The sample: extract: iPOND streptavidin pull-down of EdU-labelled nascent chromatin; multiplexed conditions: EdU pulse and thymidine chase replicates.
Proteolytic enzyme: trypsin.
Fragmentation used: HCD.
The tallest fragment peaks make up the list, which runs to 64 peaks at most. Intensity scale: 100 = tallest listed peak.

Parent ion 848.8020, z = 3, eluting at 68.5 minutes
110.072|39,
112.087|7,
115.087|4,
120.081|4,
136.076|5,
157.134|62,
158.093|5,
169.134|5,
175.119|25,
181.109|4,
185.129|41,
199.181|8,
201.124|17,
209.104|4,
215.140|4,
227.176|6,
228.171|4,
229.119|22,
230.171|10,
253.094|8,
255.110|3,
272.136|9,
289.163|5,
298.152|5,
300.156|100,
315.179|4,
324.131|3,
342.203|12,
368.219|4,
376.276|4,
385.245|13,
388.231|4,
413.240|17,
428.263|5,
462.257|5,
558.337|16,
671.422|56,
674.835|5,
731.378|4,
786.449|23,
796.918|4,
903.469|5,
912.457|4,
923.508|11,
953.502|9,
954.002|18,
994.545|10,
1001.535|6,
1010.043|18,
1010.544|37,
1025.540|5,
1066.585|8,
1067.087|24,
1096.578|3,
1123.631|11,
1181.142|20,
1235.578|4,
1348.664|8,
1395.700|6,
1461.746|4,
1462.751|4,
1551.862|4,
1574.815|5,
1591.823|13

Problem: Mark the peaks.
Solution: 110.072 imm. H, 112.087 imm. R-NH3, 157.134 a2, 158.093 y1-NH3, 175.119 y1, 181.109 internal AH-CO, 185.129 b2, 199.181 internal LI-CO, 201.124 internal LD-CO, 209.104 internal AH, 215.140 internal LT, 227.176 internal LI, 229.119 internal LD, 253.094 internal HD, 272.136 y2-NH3, 289.163 y2, 300.156 b3, 315.179 internal TGR, 324.131 internal AHD, 342.203 internal LDL, 385.245 a4, 388.231 y3, 413.240 b4, 428.263 internal LTGR, 462.257 y8++, 558.337 y5, 671.422 y6, 786.449 y7, 923.508 y8, 953.502 y18++, 954.002 y18++ isotope, 994.545 y9, 1001.535 y19-NH3++, 1010.043 y19++, 1010.544 y19++ isotope, 1066.585 y20++, 1395.700 y13, 1591.823 y15

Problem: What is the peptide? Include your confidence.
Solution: {"ALDLILTGRPVGSQEAHDIGLVNR": "very strong, 99%"}

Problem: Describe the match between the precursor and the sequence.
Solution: Taking 848.8013 as the calculated m/z, the error equals +0.9 ppm.